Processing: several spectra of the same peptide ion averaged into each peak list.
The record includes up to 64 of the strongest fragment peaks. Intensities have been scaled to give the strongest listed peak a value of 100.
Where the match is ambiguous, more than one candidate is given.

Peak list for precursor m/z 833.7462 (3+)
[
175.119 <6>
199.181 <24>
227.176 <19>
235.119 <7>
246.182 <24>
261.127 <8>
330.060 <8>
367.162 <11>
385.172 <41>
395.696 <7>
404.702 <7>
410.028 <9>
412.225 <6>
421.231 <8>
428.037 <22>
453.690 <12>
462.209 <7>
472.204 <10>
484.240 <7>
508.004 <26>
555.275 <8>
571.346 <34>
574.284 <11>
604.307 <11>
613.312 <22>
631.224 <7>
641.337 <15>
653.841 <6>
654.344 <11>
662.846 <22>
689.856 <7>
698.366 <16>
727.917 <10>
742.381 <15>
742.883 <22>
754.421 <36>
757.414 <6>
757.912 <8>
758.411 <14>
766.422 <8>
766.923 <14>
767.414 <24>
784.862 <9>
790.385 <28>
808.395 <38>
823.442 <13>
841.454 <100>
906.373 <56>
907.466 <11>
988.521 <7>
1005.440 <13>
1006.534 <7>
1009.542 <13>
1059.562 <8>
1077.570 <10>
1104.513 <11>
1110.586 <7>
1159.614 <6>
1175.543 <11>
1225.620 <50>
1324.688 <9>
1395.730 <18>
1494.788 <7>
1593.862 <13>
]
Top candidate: RLENQLSPATDVAVVPHS(+79.97)SAAKE
ID confidence: 55%
Alternatives: RLENQLSPATDVAVVPHSS(+79.97)AAKE (40%)
Same sequence; the site is what is uncertain.
Taxon: Escherichia coli
Marked peaks (first sequence): 906.373 (y(8)), 453.690 (y(8)^2), 1005.440 (y(9)), 1104.513 (y(10)), 1175.543 (y(11)), 641.337 (b(5)), 754.421 (b(6)), 841.454 (b(7)), 421.231 (b(7)^2), 1009.542 (b(9)), 1110.586 (b(10)), 1225.620 (b(11)), 613.312 (b(11)^2), 1324.688 (b(12)), 662.846 (b(12)^2), 1395.730 (b(13)), 698.366 (b(13)^2), 1494.788 (b(14)), 1593.862 (b(15)), 574.284 (y(6)-H3PO4), 808.395 (y(8)-H3PO4), 404.702 (y(8)-H3PO4^2), 907.466 (y(9)-H3PO4), 1006.534 (y(10)-H3PO4), 1077.570 (y(11)-H3PO4), 823.442 (b(7)-H2O), 412.225 (b(7)-H2O^2), 604.307 (b(11)-H2O^2), 653.841 (b(12)-H2O^2), 689.856 (b(13)-NH3^2), 235.119 (PH internal), 385.172 (PATD internal), 484.240 (PATDV internal), 555.275 (PATDVA internal), 631.224 (PHS(+79.97)SAA internal)

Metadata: Material from Escherichia coli was analysed. Fragmentation was carried out by HCD.